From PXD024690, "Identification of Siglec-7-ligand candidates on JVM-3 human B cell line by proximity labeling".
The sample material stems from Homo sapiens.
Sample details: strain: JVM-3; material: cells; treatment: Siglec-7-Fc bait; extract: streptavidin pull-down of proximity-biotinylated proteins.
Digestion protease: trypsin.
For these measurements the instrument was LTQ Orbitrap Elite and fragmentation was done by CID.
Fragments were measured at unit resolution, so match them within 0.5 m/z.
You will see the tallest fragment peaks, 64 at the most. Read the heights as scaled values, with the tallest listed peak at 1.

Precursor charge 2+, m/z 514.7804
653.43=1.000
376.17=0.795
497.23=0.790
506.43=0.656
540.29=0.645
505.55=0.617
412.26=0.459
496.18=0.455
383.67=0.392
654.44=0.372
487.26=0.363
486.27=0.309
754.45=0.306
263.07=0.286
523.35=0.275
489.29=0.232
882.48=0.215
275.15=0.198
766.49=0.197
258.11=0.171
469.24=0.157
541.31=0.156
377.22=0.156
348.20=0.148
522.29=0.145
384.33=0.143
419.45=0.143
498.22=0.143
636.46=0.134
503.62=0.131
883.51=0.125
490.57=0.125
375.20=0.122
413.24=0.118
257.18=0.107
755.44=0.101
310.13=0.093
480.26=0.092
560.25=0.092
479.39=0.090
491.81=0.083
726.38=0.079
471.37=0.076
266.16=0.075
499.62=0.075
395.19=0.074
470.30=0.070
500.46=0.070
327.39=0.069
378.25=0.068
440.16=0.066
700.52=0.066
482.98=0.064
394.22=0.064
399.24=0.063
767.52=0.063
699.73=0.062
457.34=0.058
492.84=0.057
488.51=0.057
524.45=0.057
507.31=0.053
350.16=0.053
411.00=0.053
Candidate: [Formyl]-YALIQHQK
How sure: 0.90
Runners-up: none found
Modified residues: formylation on the N-terminus
Peak annotations:
653.43  y(5)
376.17  b(3)
540.29  y(4)
505.55  p-H2O^2
412.26  y(3)
383.67  y(6)^2
654.44  y(5)+i
754.45  b(6)
263.07  b(2)
489.29  b(4)
882.48  b(7)
275.15  y(2)
766.49  y(6)
541.31  y(4)+i
377.22  b(3)+i
348.20  a(3)
419.45  y(7)^2
883.51  b(7)+i
413.24  y(3)+i
257.18  y(2)-H2O
755.44  b(6)+i
726.38  a(6)
471.37  b(4)-H2O
395.19  y(3)-NH3
327.39  y(5)^2
394.22  y(3)-H2O
767.52  y(6)+i